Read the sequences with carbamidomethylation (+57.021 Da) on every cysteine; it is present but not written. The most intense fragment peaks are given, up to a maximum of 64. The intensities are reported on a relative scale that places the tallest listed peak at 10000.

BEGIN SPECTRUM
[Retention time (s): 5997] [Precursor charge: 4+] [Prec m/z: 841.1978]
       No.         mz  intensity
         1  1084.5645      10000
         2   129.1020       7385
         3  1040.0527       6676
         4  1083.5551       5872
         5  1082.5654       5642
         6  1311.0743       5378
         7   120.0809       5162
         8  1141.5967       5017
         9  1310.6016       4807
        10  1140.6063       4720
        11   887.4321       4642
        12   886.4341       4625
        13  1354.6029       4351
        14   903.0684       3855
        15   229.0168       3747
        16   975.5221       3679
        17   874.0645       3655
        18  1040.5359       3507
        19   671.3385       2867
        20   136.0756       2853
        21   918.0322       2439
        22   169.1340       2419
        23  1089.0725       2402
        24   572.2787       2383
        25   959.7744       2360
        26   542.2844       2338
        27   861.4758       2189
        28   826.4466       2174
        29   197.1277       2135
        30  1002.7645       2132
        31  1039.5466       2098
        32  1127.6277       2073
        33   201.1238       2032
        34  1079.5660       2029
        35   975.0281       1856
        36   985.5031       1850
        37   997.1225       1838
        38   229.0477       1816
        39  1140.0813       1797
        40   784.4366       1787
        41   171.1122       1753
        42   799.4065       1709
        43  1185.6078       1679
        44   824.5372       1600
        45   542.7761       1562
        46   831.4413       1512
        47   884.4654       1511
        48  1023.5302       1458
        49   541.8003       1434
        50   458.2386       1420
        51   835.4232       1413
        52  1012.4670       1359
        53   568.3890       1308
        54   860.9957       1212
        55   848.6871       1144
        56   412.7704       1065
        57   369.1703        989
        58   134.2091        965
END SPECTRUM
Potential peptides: {"KGVGIISEGNETVEDIAARLNIPVSQVNPRDA": "fairly confident"}
Modified residues: none
Calculated mass: 3360.7637 Da
Mass error: -0.5 ppm
Matched intensity: 33%
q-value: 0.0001
Stretches of unproven order: K1-I6, S7-E11, D15-I22, P29-A32
Annotation: 458.2386 (y4), 542.7761 (b11²⁺), 568.3890 (b6), 572.2787 (y5), 671.3385 (y6), 799.4065 (y7), 886.4341 (y8), 887.4321 (y8 iso1), 975.0281 (y18²⁺), 975.5221 (y18²⁺ iso1), 985.5031 (y9), 1039.5466 (y19²⁺), 1082.5654 (y10), 1084.5645 (b11), 1089.0725 (y20²⁺), 1140.6063 (b22²⁺), 1185.6078 (b12)

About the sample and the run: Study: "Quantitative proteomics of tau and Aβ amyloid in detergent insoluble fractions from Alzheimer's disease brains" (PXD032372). Origin (species): Homo sapiens. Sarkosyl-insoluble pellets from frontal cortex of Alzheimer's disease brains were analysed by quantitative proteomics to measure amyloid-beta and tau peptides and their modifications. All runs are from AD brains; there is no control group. Proteolytic enzyme: Lys-N. Acquisition details: instrument Orbitrap Eclipse, fragmentation HCD.